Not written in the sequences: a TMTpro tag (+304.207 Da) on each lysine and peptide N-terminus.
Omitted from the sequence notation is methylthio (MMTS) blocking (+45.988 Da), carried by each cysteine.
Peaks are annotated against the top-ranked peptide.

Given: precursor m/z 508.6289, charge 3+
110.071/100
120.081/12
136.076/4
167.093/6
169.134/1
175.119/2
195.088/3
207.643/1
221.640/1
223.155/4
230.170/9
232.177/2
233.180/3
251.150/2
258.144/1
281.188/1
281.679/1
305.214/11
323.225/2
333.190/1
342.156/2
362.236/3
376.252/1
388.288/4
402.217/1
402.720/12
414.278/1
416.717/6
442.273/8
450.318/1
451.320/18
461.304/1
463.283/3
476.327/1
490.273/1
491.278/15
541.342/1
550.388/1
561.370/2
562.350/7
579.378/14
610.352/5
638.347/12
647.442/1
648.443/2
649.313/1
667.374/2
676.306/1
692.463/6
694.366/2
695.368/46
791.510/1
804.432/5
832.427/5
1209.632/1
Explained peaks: 451.320 -> y1 +K; 579.378 -> y2 +Q; 692.463 -> y3 +I; 362.236 -> b1 +G; 491.278 -> b2 +E; 638.347 -> b3 +F; 695.368 -> b4 +G; 832.427 -> b5 +H; 416.717 -> b5(2+); 561.370 -> y2-H2O; 562.350 -> y2-NH3; 281.679 -> y2-NH3(2+); 463.283 -> a2; 610.352 -> a3; 667.374 -> a4; 804.432 -> a5; 167.093 -> internal-GH-CO; 195.088 -> internal-GH; 223.155 -> internal-HI-CO; 251.150 -> internal-HI; 342.156 -> internal-FGH; 110.071 -> imm. H; 120.081 -> imm. F; 305.214 -> cleaved tag
Proposed peptides:
1) GEFGHIQK, probability 99%
PTMs: only the fixed ones | Elemental formula: C57[13C]14H112N14[15N]4O18 | Theoretical neutral mass: 1522.8753 Da | Precursor mass error: -6.8 ppm | Explained intensity: 80% | Bonds covered: 7 of 7 | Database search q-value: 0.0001 | Species: Homo sapiens | Specificity: one end was not made by the enzyme | Residues the ladder does not order: none

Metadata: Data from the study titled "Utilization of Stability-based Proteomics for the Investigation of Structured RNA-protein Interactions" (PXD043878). The sample was obtained from Homo sapiens. Digestion protease: trypsin. Acquisition details: instrument Orbitrap Exploris 480, fragmentation HCD.